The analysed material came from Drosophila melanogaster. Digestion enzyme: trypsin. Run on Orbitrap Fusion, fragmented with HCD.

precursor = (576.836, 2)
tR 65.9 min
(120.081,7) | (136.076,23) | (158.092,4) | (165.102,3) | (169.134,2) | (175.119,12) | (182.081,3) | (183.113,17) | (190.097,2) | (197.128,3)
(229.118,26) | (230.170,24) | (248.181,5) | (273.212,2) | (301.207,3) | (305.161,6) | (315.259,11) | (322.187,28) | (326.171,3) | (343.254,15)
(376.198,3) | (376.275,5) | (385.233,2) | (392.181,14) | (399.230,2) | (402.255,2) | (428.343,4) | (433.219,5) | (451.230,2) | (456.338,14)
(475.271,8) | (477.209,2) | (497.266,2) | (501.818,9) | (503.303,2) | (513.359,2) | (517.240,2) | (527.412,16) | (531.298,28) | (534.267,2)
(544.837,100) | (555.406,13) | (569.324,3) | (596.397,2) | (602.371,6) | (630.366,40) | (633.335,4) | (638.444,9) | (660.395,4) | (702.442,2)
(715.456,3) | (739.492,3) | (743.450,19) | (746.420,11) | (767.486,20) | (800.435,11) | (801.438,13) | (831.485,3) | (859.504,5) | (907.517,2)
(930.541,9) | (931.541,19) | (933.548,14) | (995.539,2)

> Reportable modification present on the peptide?
Yes, this peptide has a TMT 6/10/11-plex tag on the N-terminus and oxidation on M4.

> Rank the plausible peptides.
(+229.16)-IIVM(+15.99)EFR
ID confidence: almost certain, 99%

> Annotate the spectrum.
120.081 F immonium; 158.092 y1-NH3+; 175.119 y1+; 230.170 tag ion; 305.161 y2-NH3+; 315.259 a1+; 322.187 y2+; 343.254 b1+; 428.343 a2+; 433.219 y3-H2O+; 451.230 y3+; 456.338 b2+; 527.412 a3+; 534.267 y4-CH4SO+; 544.837 parent-CH4SO++; 555.406 b3+; 633.335 y5-CH4SO+; 638.444 b4-CH4SO+; 702.442 b4+; 746.420 y6-CH4SO+; 767.486 b5-CH4SO+; 831.485 b5+

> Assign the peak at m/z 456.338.
What appears at m/z 456.338 is b2+, namely the first 2 residues (II), charge 1+.

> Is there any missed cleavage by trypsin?
Zero.

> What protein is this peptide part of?
Peptide deformylase (CG31373, Q4V5F8), residues 74 to 80; the same sequence is also encoded elsewhere (other genes: 1).